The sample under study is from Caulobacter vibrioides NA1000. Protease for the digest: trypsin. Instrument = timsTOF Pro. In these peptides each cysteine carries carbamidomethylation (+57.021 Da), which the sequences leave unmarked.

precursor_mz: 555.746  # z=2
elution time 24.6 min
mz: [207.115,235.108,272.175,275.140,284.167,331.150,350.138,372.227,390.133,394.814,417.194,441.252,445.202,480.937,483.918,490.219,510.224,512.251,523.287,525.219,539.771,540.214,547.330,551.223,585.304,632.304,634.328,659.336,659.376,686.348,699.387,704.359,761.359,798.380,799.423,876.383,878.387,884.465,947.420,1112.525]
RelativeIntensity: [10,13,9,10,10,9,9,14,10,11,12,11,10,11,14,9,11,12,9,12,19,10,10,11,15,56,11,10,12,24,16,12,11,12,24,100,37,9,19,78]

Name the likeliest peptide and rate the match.
1) YADEGDWVR - 0.98

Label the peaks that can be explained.
a2: 207.115
b2: 235.108
b3: 350.138
y5: 632.304
y6: 761.359
y7: 876.383
y8: 947.420

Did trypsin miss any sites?
Missed sites: 0.

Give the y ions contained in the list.
y5, y6, y7 and y8.